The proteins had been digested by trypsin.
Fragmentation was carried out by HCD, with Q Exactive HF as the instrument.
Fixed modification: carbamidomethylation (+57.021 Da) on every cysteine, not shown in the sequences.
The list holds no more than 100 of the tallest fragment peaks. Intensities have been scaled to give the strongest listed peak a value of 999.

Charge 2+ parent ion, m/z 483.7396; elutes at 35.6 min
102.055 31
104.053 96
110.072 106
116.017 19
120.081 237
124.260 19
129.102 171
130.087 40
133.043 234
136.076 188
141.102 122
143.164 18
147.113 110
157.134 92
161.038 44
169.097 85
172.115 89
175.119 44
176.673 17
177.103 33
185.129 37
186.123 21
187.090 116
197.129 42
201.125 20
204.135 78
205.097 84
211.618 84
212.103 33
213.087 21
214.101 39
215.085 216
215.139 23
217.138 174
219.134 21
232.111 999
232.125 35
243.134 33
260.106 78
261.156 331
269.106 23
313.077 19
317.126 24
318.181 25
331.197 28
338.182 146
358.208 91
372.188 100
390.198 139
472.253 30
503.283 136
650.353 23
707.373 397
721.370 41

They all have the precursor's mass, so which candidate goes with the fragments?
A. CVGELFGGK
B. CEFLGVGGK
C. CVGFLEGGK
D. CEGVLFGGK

CVGFLEGGK, labeled C. Totals of matched b and y ions: 7 for A, 3 for B, 9 for C and 3 for D.

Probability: 0.99
Annotated peaks: imm. E = 102.055, imm. F = 120.081, y1-H2O = 129.102, y1-NH3 = 130.087, a1 = 133.043, y1 = 147.113, internal-GF-CO = 177.103, y2-H2O = 186.123, y4-NH3++ = 187.090, y2 = 204.135, internal-GF = 205.097, internal-LE-CO = 215.139, a2 = 232.111, internal-LE = 243.134, b2 = 260.106, y3 = 261.156, b3 = 317.126, internal-GFL = 318.181, y4-H2O = 372.188, y4 = 390.198, y5 = 503.283, y6 = 650.353, y7 = 707.373